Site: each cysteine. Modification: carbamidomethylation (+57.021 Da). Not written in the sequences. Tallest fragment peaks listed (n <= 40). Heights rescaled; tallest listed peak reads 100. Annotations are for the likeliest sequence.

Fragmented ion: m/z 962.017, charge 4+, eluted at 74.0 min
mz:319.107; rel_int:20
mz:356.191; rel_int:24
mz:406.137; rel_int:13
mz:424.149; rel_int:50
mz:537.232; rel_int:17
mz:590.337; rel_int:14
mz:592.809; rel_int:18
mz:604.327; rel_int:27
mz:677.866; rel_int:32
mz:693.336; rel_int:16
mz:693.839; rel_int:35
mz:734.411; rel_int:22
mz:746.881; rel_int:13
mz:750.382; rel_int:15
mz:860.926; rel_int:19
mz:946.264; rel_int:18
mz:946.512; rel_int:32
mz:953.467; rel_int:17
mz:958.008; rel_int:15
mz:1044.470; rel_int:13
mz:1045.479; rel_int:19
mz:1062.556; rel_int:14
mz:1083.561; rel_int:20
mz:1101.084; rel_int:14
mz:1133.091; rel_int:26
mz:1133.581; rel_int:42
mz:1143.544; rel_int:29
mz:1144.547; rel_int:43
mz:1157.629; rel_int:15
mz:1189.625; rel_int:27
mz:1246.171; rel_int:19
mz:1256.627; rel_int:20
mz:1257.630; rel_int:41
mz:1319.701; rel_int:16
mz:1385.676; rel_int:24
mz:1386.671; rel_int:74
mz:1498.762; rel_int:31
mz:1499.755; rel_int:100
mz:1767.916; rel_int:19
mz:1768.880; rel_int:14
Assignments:
677.866,b11 2+
1189.625,y20 2+
604.327,b10 2+
1133.091,y19 2+
356.191,b3
734.411,b12 2+
1083.561,y27 3+
1246.171,y21 2+
1767.916,y14-H2O
1319.701,y22 2+
1157.629,y20-CH4SO 2+
958.008,y15-H2O 2+
1101.084,y19-CH4SO 2+
Putative peptide: LNQLKPVNYHFIIGSSTFLLKNEPLEEM[Oxidation]LRER
Confidence in the match: low
Precursor neutral mass: 3844.039 Da

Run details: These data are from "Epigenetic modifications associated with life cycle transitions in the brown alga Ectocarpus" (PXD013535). The material is from Ectocarpus siliculosus. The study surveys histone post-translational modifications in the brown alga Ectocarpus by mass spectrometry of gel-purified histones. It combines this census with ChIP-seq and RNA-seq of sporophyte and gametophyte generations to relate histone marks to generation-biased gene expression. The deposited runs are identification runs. Sample conditions: strain: Ec32; material: histones from isolated nuclei; extract: acid-extracted histones, SDS-PAGE gel band, protease digest. Proteolytic enzyme: trypsin. Fragmentation by HCD; spectra measured on Q Exactive HF-X.